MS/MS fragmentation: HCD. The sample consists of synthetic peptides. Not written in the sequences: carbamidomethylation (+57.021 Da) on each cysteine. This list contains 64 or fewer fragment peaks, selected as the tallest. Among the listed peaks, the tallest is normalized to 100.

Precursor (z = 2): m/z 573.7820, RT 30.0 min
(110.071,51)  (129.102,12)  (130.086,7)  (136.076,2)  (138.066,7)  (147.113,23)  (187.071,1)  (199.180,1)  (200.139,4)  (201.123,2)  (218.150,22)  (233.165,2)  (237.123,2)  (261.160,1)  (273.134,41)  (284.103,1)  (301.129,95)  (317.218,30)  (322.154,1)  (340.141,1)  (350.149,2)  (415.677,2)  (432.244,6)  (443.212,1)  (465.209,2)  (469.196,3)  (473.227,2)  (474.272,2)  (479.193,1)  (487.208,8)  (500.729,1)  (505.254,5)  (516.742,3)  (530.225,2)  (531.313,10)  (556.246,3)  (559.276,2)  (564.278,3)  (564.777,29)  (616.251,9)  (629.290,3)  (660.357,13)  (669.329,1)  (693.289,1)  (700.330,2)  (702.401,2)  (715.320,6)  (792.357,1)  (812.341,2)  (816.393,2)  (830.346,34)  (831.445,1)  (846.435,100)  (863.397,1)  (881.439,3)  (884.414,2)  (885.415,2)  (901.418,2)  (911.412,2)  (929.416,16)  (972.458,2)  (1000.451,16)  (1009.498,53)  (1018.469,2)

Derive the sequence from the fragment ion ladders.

For the precursor at m/z 573.7820 in charge state 2+, the neutral mass is 1145.549 Da.

Stepping through the y ions from the C-terminus, beginning from water plus a proton (19.018):
y1 147.113: +128.095 = K
y2 218.150: +71.037 = A
y3 317.218: +99.068 = V
y4 432.244: +115.026 = D
y5 531.313: +99.069 = V
y6 660.357: +129.044 = E
y7 846.435: +186.078 = W
y8 1009.498: +163.063 = Y
Whole peptide (MH+) minus the last y ion: 137.06 = H

b series | from N-terminus | start H+ (1.007):
b2 301.129: +300.122 = a gap (could be H + Y, or N + W, in either order)
b3 487.208: +186.079 = W
b4 616.251: +129.043 = E
b5 715.320: +99.069 = V
b6 830.346: +115.026 = D
b7 929.416: +99.070 = V
b8 1000.451: +71.035 = A
Last b -> MH+ - H2O (whole peptide): 128.10 = K

HYWEVDVAK matches; calculated mass 1145.551 Da.

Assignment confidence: almost certain, 99%
Identified fragments:
110.071  imm H
129.102  y1-H2O
130.086  y1-NH3
136.076  imm Y
147.113  y1
200.139  y2-H2O
201.123  y2-NH3
218.150  y2
273.134  a2
301.129  b2
317.218  y3
322.154  int YW-CO
350.149  int YW
415.677  b6++
432.244  y4
443.212  int EVDV
465.209  b7++
469.196  b3-H2O
479.193  int YWE
487.208  b3
500.729  b8++
505.254  y8++
530.225  int WEVD
531.313  y5
564.777  p-H2O++
616.251  b4
660.357  y6
715.320  b5
812.341  b6-H2O
830.346  b6
846.435  y7
901.418  a7
911.412  b7-H2O
929.416  b7
972.458  a8
1000.451  b8
1009.498  y8